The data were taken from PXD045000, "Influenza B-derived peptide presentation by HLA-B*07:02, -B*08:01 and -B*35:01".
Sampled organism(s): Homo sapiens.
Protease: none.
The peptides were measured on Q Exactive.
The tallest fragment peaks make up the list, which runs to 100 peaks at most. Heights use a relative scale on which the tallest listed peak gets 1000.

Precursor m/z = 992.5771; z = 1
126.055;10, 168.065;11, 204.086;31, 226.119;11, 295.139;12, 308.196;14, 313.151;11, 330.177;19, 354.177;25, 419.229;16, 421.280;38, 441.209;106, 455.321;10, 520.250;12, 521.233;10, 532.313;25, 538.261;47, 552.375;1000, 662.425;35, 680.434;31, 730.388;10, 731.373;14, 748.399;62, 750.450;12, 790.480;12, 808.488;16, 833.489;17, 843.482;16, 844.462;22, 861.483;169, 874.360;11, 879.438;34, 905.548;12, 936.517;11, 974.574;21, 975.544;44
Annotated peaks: 455.32 is y4+ | 552.38 is y5+ | 680.43 is y6+ | 808.49 is y7+ | 905.55 is y8+ | 313.15 is b3+ | 441.21 is b4+ | 538.26 is b5+ | 748.40 is b7+ | 861.48 is b8+ | 520.25 is b5-H2O+ | 521.23 is b5-NH3+ | 730.39 is b7-H2O+ | 731.37 is b7-NH3+ | 844.46 is b8-NH3+ | 833.49 is a8+ | 974.57 is parent-H2O+ | 975.54 is parent-NH3+ | 226.12 is int(PQ) | 308.20 is int(PPL) | 354.18 is int(PQQ) | 421.28 is int(PPLL)
Plausible peptides: {"SPQQPPLLL": "99%"}
Modified residues: none
Formula: C46H77N11O13
Precursor mass error: -0.4 ppm
Bonds covered: 7 of 8
Source protein: Cyclin-dependent kinase 13 (CDK13, Q14004)
Observed mass: 991.570 Da